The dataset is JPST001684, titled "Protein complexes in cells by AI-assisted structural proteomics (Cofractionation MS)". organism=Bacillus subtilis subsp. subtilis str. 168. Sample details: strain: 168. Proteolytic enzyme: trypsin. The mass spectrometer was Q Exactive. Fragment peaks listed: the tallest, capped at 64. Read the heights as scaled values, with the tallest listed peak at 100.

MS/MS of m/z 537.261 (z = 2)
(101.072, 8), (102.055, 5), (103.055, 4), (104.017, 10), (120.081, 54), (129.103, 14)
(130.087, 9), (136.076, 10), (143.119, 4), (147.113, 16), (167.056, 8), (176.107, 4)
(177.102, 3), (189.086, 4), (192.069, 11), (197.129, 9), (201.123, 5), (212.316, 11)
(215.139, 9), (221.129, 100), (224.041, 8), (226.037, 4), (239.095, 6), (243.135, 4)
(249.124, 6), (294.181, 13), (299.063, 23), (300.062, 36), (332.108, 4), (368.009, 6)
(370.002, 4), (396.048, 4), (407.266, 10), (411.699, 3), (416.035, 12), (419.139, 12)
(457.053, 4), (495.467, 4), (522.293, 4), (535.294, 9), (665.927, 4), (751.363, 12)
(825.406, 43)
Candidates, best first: {"TFSTDDLFK": "high"}
Matched intensity: 54% | Backbone bonds with an ion: 5 of 8 | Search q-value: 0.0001 | From protein: Type II restriction enzyme BsuMI component YdjA (ydjA, O34303) | Taxon: Bacillus subtilis | Neutral mass: 1072.507 Da
Labelled peaks:
(101.072, 8) [?], (102.055, 5) [?], (103.055, 4) [?], (104.017, 10) [?], (120.081, 54) [imm(F)], (129.103, 14) [y1-H2O]
(130.087, 9) [y1-NH3], (136.076, 10) [?], (143.119, 4) [?], (147.113, 16) [y1], (167.056, 8) [?], (176.107, 4) [?]
(177.102, 3) [?], (189.086, 4) [internal ST], (192.069, 11) [?], (197.129, 9) [?], (201.123, 5) [?], (212.316, 11) [?]
(215.139, 9) [?], (221.129, 100) [a2], (224.041, 8) [?], (226.037, 4) [?], (239.095, 6) [?], (243.135, 4) [?]
(249.124, 6) [b2], (294.181, 13) [y2], (299.063, 23) [?], (300.062, 36) [?], (332.108, 4) [internal TDD], (368.009, 6) [?]
(370.002, 4) [?], (396.048, 4) [?], (407.266, 10) [y3], (411.699, 3) [?], (416.035, 12) [?], (419.139, 12) [internal STDD]
(457.053, 4) [?], (495.467, 4) [?], (522.293, 4) [y4], (535.294, 9) [?], (665.927, 4) [?], (751.363, 12) [?]
(825.406, 43) [y7]